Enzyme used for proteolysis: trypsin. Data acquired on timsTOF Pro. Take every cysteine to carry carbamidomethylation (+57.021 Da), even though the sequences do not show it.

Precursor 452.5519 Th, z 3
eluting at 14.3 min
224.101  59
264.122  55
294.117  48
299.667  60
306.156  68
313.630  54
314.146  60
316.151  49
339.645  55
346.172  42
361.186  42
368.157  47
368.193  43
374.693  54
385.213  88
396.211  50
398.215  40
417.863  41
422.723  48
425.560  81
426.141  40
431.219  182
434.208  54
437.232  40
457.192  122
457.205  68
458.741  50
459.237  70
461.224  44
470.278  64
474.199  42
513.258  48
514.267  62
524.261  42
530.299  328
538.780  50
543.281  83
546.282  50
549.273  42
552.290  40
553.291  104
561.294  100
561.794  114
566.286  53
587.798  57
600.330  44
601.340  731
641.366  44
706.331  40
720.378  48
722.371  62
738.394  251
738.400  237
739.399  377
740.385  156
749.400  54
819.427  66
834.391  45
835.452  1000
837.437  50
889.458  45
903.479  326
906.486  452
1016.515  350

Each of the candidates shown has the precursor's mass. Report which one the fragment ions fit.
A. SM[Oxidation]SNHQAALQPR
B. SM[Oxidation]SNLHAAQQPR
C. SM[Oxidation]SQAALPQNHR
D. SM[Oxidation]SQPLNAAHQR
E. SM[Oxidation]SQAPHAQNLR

Option E, SM[Oxidation]SQAPHAQNLR.

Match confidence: secure, 99%
Fragment matches:
306.156 → APH internal
314.146 → AQN internal
361.186 → y6-NH3++
385.213 → y3-NH3
431.219 → precursor-CH4SO+++
457.205 → b5-CH4SO
530.299 → y4
552.290 → y10-H2O++
561.294 → y10++
561.794 → y10++ iso1
601.340 → y5
738.400 → y6
835.452 → y7
889.458 → y8-NH3
906.486 → y8